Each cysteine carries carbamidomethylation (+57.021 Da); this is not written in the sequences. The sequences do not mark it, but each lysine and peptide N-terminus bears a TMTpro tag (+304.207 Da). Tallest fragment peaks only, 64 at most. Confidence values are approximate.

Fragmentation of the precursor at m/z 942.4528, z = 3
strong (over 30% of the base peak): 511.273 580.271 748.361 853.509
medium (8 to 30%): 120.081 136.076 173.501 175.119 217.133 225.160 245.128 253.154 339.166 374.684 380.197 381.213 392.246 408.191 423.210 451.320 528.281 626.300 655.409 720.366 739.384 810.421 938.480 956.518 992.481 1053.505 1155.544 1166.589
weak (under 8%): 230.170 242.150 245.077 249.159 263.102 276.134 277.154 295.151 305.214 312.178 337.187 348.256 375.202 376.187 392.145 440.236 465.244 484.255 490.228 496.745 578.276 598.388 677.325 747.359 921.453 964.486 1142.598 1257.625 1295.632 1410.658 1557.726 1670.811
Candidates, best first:
1) CDPAPFYLFDEIDQALDAQHR (confident)
Modified residues: only the fixed ones | Calculated monoisotopic mass: 2824.3451 Da | Mass error: -3.0 ppm | Intensity explained: 68% | Protein: Structural maintenance of chromosomes protein 3 (Smc3, P97690) | Position in protein: 1134-1154 | Taxon: Rattus norvegicus | Order taken from the database: P5-F6
What each peak is: {"imm F": 120.081, "imm Y": 136.076, "y1": 175.119, "int(PF-CO)": 217.133, "int(DE)": 245.077, "int(PF)": 245.128, "int(YL-CO)": 249.159, "int(FD)": 263.102, "int(YL)": 277.154, "y2-NH3": 295.151, "intact tag": 305.214, "y2": 312.178, "int(LFD)": 376.187, "int(FDE)": 392.145, "int(PFY)": 408.191, "y3-NH3": 423.210, "y3": 440.236, "b1": 465.244, "y4": 511.273, "b2": 580.271, "y5": 626.300, "b3": 677.325, "a4": 720.366, "y6": 739.384, "b4": 748.361, "y7": 810.421, "y8-NH3": 921.453, "y8": 938.480, "a6": 964.486, "b6": 992.481, "y9": 1053.505, "b7": 1155.544, "y10": 1166.589, "y11": 1295.632, "y12": 1410.658, "y13": 1557.726, "y14": 1670.811}

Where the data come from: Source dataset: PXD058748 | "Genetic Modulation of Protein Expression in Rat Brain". Sample organism: Rattus norvegicus. Digestion of the proteins employed trypsin. Spectra were acquired by HCD fragmentation; the instrument was Orbitrap Fusion.